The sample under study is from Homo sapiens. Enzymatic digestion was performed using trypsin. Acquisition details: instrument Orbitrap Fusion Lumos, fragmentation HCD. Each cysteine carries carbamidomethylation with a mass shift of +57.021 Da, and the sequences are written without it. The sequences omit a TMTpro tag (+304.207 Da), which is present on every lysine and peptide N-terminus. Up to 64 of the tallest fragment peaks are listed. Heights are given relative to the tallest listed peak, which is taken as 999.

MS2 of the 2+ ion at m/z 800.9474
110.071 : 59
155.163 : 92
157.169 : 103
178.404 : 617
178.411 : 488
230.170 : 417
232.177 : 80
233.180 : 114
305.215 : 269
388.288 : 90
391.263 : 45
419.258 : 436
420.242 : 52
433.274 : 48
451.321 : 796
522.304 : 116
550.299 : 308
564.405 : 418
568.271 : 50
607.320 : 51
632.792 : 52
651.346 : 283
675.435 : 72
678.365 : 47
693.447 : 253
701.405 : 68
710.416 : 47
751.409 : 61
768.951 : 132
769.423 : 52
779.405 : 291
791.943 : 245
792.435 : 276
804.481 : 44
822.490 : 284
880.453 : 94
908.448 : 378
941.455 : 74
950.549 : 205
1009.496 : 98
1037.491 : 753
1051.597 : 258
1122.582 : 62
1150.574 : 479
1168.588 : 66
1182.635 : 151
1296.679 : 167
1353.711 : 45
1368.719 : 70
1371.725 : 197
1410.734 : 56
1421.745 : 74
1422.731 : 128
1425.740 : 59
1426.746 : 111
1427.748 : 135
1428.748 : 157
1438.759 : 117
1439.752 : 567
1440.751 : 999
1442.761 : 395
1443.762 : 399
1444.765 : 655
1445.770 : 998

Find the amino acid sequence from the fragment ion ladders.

Given a precursor m/z of 800.9474 and a charge of 2+, the neutral mass equals 1599.880 Da.

The y ladder begins at 19.018 (water plus a proton) and is read from the C-terminus:
y1 451.321: +432.303 = K(+304.21)
y2 564.405: +113.084 = L/I
y3 693.447: +129.042 = E
y4 822.490: +129.043 = E
y 1182.635: +360.145 = residues not identified by this step
Difference between MH+ and the last y ion: 418.25 = N with the terminal +304.21

b-ion ladder, read starting at the N-terminus, from a single proton (1.007):
b1 419.258: +418.251 = N with the terminal +304.21
b 779.405: +360.147 = residues not identified by this step
b 908.448: +129.043 = E
b 1037.491: +129.043 = E
b 1150.574: +113.083 = L/I
Step from the final b ion to the whole peptide (MH+ - H2O): 432.30 = K(+304.21)

Combined: N[360.147]EELK. These steps give only the mass of each gap. Leu and Ile weigh the same, so both are written L.

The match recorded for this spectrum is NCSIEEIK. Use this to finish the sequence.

360.147: C[Carbamidomethyl]SI, 360.147 by calculation
Calculated mass 1599.879 Da; observed 1599.880 Da.

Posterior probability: 0.95
Ion assignments: y1 (451.321) | y2 (564.405) | y3 (693.447) | y4 (822.490) | y7 (1182.635) | b1 (419.258) | b4 (779.405) | b5 (908.448) | b6 (1037.491) | b7 (1150.574) | y3-18 (675.435) | y4-18 (804.481) | a1 (391.263) | a4 (751.409) | a5 (880.453) | a6 (1009.496) | a7 (1122.582) | precursor-18(2+) (791.943) | precursor-17(2+) (792.435) | whole tag (305.215)